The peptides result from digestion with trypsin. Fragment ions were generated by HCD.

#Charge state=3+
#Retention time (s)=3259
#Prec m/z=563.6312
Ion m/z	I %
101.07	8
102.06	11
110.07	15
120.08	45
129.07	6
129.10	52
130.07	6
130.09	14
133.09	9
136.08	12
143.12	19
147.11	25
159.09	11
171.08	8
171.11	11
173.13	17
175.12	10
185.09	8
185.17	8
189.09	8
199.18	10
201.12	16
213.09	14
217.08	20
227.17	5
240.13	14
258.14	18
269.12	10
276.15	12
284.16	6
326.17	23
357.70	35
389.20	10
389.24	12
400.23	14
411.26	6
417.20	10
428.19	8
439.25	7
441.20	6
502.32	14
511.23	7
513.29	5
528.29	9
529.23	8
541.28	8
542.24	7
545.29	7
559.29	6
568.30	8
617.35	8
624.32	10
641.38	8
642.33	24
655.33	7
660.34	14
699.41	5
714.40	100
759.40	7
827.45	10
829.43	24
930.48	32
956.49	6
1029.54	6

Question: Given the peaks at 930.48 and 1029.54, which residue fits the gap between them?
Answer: The gap amounts to 99.06; the matching residue is valine (V) at residue mass 99.07.

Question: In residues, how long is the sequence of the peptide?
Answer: Residue count: 15.

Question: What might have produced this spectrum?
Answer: EKGMITVTDPDLIEK
Assignment confidence: firm, 99%
Alternative assignments: n/a

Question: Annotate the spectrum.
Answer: y1 = 147.11, y2 = 276.15, y3 = 389.24, y4 = 502.32, y5 = 617.35, y6 = 714.40, y6(2+) = 357.70, y7 = 829.43, y8 = 930.48, y9 = 1029.54, b2 = 258.14, b5 = 559.29, b6 = 660.34, b7 = 759.40, y1-18 = 129.10, y1-17 = 130.09, b2-18 = 240.13, b4-18 = 428.19, b5-18 = 541.28, b6-18 = 642.33, a1 = 102.06, int. TV-28 = 173.13, int. DP-28 = 185.09, int. TD-28 = 189.09, int. LI-28 = 199.18, int. TV = 201.12, int. DP = 213.09, int. TD = 217.08, int. LI = 227.17, int. PDL = 326.17, int. TVTD = 417.20, int. PDLI = 439.25, int. DPDL = 441.20, int. PDLIE = 568.30

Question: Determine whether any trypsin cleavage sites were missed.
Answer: It contains 1, located after K2.